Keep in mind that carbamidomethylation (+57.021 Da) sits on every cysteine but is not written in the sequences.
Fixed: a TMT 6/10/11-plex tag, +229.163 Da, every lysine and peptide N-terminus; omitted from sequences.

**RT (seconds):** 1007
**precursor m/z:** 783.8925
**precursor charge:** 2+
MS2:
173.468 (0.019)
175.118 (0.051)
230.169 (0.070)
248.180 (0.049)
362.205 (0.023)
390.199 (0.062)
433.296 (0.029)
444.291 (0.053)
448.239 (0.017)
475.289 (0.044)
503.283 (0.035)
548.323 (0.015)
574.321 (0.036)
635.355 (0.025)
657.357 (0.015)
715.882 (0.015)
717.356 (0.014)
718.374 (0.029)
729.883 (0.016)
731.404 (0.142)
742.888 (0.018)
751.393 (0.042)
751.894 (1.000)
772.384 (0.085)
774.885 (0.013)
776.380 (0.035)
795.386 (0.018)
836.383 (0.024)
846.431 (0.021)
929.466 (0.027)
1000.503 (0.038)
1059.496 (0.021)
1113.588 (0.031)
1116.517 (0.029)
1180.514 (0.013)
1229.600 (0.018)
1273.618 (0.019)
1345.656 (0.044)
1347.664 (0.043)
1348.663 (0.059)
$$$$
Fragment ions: 175.118 = y1; 230.169 = intact tag; 362.205 = a1; 390.199 = b1; 444.291 = y4; 475.289 = a2; 503.283 = b2; 574.321 = b3; 657.357 = y6-NH3; 731.404 = y7; 751.894 = p-CH4SO²⁺; 772.384 = b5-CH4SO; 774.885 = p-H2O²⁺; 836.383 = b5; 846.431 = y8; 929.466 = y9-CH4SO; 1000.503 = y10-CH4SO; 1059.496 = b8-CH4SO; 1113.588 = y11-CH4SO; 1116.517 = b9-CH4SO; 1180.514 = b9; 1229.600 = b10-CH4SO
Interpretation: CIAM[Oxidation]DGTEGLVR - secure
Precursor mass error: -2.6 ppm
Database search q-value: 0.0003
Protein: ATP synthase subunit beta (CTHT_0006240, G0RYC9)
Residues: 103-114
Order not fixed by the main ion series: G6-E8, L10-V11

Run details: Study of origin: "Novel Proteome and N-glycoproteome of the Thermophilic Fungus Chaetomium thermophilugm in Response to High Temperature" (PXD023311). Taxon: Thermochaetoides thermophila. Recorded for this sample: strain: CGMCC 3.17990; material: mycelium; medium: CCM medium; time: 3 days growth; temperature: 30, 50 and 55 °C mixed in one TMT set; fraction: 11. Proteolytic enzyme: trypsin. Instrument used: Q Exactive Plus. Fragmentation used: HCD.